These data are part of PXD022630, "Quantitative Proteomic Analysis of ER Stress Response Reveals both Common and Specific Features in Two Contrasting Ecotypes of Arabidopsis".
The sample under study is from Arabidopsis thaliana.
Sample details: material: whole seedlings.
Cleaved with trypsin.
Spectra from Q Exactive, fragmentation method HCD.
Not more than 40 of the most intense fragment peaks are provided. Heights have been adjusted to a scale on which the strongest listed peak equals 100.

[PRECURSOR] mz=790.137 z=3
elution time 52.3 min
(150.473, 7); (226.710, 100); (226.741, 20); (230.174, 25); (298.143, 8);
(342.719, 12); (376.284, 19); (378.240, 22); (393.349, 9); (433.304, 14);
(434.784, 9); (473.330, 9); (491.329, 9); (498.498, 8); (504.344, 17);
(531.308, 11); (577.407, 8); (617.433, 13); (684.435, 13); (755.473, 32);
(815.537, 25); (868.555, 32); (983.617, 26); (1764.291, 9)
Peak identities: 230.174 -> intact tag, 376.284 -> y1, 433.304 -> y2, 434.784 -> y7-H2O 2+, 504.344 -> y3, 617.433 -> y4, 684.435 -> b4, 755.473 -> b5, 815.537 -> y6, 868.555 -> b6, 983.617 -> y8
Potential peptides:
  (+229.16)-QNIVAILDSAMPAPTLAGK(+229.16): 99%
Mods: a TMT 6/10/11-plex tag on the N-terminus and a TMT 6/10/11-plex tag on K19; Elemental formula: C100[13C]8H184N24[15N]2O30S; Monoisotopic mass: 2367.3601 Da; Precursor neutral mass: 2367.389 Da; Stretches of unproven order: Q1-V4, L7-M11, P12-A13, P14-T15